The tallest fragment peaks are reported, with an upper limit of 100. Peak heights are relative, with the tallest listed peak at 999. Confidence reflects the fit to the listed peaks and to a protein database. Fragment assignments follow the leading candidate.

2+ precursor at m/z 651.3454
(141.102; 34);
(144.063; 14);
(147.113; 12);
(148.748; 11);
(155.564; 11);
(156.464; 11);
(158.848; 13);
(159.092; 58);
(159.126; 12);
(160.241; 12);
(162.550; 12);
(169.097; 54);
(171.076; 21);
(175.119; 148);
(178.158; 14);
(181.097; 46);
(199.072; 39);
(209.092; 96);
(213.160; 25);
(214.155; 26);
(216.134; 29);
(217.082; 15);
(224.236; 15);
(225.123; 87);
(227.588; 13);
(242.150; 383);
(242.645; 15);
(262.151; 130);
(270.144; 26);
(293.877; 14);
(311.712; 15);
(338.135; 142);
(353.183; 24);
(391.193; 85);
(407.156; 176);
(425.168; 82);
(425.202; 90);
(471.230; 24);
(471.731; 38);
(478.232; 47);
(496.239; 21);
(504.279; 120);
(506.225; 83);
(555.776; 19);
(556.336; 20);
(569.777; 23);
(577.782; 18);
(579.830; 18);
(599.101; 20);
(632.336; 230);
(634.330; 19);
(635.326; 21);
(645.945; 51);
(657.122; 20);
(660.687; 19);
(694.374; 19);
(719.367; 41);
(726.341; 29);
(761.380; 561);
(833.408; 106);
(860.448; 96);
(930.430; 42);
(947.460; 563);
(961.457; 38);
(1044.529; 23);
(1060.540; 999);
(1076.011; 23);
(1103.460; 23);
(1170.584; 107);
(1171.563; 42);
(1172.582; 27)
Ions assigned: 175.119 [y1 +R] | 632.336 [y5] | 719.367 [y6 +S] | 833.408 [y7 +N] | 947.460 [y8 +N] | 1060.540 [y9 +I] | 242.150 [b2 +IQ] | 930.430 [y8-NH3] | 1170.584 [y10-H2O] | 1171.563 [y10-NH3] | 225.123 [b2-NH3] | 214.155 [a2] | 199.072 [internal SE-H2O] | 217.082 [internal SE]
Best match: IQINNSENTLR
Conf.: almost certain, 99%
Chemical formula: C53H92N18O20
Error: +2.1 ppm
Bonds covered: 6 of 10
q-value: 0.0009
Measured neutral mass: 1300.676 Da

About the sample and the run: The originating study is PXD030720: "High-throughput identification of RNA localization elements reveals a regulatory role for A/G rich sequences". Sample from Mus musculus. The study identifies RNA sequence elements in mouse 3′ UTRs that direct transcripts to neurites, using a massively parallel reporter assay in neuronal cell lines. Proteins binding the identified localization elements were found by pull-down with desthiobiotinylated RNA probes from lysates of differentiated CAD or N2a cells, followed by LC-MS/MS. The sample: material: RNA pull-down eluate from differentiated neuronal cell lysate; extract: desthiobiotinylated RNA affinity purification. The sample was digested using trypsin. Instrument | Q Exactive HF. Where isotope peaks gave a fragment's charge, it was converted to its singly charged m/z.